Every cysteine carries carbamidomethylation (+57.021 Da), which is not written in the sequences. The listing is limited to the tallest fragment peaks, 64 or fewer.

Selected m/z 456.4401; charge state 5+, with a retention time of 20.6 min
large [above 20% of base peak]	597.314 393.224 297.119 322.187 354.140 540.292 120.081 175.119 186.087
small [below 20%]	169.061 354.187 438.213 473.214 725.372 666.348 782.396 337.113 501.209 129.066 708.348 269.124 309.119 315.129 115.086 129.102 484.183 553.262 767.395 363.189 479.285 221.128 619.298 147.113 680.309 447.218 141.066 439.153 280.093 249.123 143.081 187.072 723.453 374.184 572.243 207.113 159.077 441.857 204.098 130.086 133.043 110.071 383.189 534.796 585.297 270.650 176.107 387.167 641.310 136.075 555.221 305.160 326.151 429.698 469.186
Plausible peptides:
  AAQCGHPVLCVQPHHIGVAVK (low, 60%)
Precursor neutral mass: 2277.164 Da
Interpreted peaks: 110.071: immonium H | 115.086: a_2 | 129.102: y_1-H2O | 130.086: y_1-NH3 | 133.043: immonium C(cam) | 143.081: b_2 | 147.113: y_1 | 479.285: y_9(2+) | 534.796: y_10-NH3(2+) | 723.453: y_7

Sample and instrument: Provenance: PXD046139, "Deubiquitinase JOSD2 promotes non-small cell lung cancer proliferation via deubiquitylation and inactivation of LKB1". Origin (species): Homo sapiens. The sample: material: cell lysate affinity pull-down. The digestion used trypsin. Spectra were acquired by HCD fragmentation; the instrument was Q Exactive Plus.